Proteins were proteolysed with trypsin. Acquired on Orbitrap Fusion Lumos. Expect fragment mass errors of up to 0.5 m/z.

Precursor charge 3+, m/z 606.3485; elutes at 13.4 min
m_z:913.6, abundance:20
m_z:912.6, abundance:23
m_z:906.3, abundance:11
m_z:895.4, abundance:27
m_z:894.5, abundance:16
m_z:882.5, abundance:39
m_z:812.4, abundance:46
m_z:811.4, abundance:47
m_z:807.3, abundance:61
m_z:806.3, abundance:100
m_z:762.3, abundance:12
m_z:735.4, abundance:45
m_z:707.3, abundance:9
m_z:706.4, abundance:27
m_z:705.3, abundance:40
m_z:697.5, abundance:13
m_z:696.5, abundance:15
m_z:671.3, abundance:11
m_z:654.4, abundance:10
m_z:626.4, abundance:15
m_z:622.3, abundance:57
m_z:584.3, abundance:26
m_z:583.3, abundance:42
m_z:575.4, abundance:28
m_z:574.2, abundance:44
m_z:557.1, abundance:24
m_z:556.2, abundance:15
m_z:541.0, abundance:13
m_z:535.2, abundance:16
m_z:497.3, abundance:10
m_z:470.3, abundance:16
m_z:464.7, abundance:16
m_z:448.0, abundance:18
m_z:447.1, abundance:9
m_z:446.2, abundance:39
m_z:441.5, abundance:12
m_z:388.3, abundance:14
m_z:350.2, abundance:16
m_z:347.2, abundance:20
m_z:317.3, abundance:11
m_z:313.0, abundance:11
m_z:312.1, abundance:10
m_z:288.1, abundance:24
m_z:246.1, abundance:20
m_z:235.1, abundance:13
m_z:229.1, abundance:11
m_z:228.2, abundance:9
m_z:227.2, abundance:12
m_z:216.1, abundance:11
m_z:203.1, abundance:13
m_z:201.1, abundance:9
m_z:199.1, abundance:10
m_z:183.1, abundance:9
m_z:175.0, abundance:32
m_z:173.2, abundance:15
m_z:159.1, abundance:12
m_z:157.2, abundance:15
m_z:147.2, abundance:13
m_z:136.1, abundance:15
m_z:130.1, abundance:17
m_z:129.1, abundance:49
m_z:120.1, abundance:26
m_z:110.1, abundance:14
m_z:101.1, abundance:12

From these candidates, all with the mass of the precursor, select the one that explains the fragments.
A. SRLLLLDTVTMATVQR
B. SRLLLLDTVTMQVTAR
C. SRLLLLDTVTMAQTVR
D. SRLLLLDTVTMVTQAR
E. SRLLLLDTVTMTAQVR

Candidate B, SRLLLLDTVTMQVTAR. Matching b and y ions: 13 for A, 15 for B, 12 for C, 13 for D and 13 for E.

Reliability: 99%
What each peak is:
ion	m/z
y1	175.0
a2	216.1
y2-NH3	229.1
y2	246.1
y3	347.2
y4	446.2
y4 isotope	447.1
b4	470.3
b9-H2O^2+	497.3
b10^2+	557.1
y5	574.2
b5	583.3
b11^2+	622.3
b6	696.5
y6	705.3
y7	806.3
y7 isotope	807.3
b7	811.4
b8-H2O	894.5
b8	912.6